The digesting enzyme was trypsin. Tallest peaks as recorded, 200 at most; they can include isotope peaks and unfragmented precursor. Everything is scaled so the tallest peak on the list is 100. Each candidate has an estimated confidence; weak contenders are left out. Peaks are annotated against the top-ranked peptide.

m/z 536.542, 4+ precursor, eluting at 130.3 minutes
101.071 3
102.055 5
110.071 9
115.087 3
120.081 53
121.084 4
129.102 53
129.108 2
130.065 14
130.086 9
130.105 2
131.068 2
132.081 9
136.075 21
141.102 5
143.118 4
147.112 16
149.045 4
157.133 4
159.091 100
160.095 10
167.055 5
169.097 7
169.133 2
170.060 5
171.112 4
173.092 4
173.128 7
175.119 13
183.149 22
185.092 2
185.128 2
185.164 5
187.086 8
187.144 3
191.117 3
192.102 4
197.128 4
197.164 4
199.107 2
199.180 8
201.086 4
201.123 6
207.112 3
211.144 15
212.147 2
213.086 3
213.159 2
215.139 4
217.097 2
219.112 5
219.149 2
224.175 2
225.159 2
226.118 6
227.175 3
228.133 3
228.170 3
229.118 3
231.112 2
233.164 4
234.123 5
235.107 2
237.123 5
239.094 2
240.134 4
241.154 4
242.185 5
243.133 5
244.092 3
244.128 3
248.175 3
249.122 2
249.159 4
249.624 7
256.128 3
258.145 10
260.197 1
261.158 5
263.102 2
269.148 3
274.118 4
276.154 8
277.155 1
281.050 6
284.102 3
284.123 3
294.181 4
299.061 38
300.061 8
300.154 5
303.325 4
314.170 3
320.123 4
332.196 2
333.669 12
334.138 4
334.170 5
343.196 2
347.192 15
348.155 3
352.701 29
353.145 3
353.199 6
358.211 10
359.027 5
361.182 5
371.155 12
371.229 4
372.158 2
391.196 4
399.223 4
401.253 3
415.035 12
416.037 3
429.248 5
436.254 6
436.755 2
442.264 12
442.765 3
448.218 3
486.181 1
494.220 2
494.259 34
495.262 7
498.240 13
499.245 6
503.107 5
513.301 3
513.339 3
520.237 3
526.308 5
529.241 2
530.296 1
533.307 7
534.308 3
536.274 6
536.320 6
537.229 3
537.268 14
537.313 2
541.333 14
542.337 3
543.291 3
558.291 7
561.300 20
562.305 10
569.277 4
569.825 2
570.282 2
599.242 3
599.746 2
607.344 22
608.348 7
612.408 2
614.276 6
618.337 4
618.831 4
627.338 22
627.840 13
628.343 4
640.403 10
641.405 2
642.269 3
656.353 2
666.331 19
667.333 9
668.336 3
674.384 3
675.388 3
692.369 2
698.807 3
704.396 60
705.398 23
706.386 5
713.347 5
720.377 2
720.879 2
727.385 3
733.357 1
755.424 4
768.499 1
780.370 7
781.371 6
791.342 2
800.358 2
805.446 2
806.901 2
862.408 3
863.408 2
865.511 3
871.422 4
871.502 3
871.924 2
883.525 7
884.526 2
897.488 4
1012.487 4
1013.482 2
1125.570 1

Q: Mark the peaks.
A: [(159.091, "W immonium"), (704.396, "y6+"), (129.102, "y1-H2O+"), (120.081, "F immonium"), (494.259, "y4+"), (352.701, "y6++"), (705.398, "y6+ M+1"), (627.338, "b12++"), (607.344, "y5+"), (183.149, "PL-CO internal"), (147.112, "y1+"), (211.144, "PL internal"), (347.192, "y3+"), (541.333, "b5+"), (627.840, "b12++ M+1"), (442.264, "b4+"), (371.155, "DPAS internal"), (640.403, "b6+"), (258.145, "y2-H2O+"), (358.211, "PLF internal"), (160.095, "W immonium M+1"), (130.086, "y1-NH3+"), (276.154, "y2+"), (558.291, "PLFAE internal"), (883.525, "b8+"), (169.097, "PA internal"), (495.262, "y4+ M+1"), (608.348, "y5+ M+1"), (141.102, "PA-CO internal"), (526.308, "b10++"), (102.055, "E immonium"), (243.133, "LE internal"), (261.158, "LF internal"), (429.248, "PLFA internal"), (219.112, "FA internal"), (242.185, "b2+"), (300.154, "EAV internal"), (215.139, "LE-CO internal"), (121.084, "F immonium M+1"), (233.164, "LF-CO internal"), (371.229, "b3+"), (628.343, "b12++ M+2"), (143.118, "AV-CO internal"), (201.086, "EA internal"), (618.337, "b12-H2O++"), (399.223, "EAVV internal"), (171.112, "AV internal"), (173.092, "EA-CO internal"), (256.128, "PAS internal"), (191.117, "FA-CO internal"), (213.086, "DP internal"), (284.123, "DPA internal"), (228.170, "VK internal"), (244.128, "KD internal"), (513.339, "a5+"), (314.170, "LEA internal"), (542.337, "b5+ M+1"), (865.511, "b8-H2O+"), (348.155, "FAE internal"), (332.196, "LFA internal"), (720.377, "b13++"), (372.158, "DPAS internal M+1"), (212.147, "PL internal M+1"), (720.879, "b13++ M+1"), (641.405, "b6+ M+1"), (343.196, "VKD internal"), (569.825, "b11++"), (224.175, "b2-H2O+"), (884.526, "b8+ M+1"), (185.092, "DP-CO internal"), (612.408, "a6+"), (225.159, "b2-NH3+"), (277.155, "y2+ M+1"), (768.499, "b7+")]

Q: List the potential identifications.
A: KLEAVVKDPASDWPLFAEK (confidence 0.99)